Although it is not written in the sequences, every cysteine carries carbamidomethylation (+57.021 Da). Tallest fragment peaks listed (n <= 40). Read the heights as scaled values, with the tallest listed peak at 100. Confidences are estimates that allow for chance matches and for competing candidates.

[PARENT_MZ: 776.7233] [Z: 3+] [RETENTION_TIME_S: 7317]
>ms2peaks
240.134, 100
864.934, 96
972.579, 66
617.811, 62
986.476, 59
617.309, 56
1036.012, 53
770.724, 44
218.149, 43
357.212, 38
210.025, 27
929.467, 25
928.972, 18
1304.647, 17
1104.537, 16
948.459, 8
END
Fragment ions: {"218.149": "y2 +AK", "948.459": "y9", "864.934": "y17^2", "928.972": "y19^2 +GA", "986.476": "y20^2 +D", "1036.012": "y21^2 +V", "357.212": "b3 +EKV", "240.134": "b2-H2O", "770.724": "precursor-H2O^3", "929.467": "y19^2 iso1"}
Likeliest peptide: EKVDGAPQ(+0.98)VVAEGVSKEAAEDAK
Est. probability: 85%
Mods: deamidation on Q8
Formula: C98H162N26O39
Error: -0.5 ppm
Explained intensity: 67%
Source protein: Large ribosomal subunit protein bL12 (rplL, P0A157)
Residues: 86-108
Organism: Pseudomonas putida
Observed mass: 2327.148 Da
Order not shown by the fragments: E1-K2, G5-A6, P7-V14, S15-D21, A22-K23

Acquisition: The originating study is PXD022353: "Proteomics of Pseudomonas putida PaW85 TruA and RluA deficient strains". Organism: Pseudomonas putida KT2440. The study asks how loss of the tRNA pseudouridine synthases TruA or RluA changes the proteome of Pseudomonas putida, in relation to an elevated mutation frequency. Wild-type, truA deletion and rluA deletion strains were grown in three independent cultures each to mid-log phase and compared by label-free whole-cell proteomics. Protease: trypsin. Mass spectrometer used: LTQ Orbitrap XL.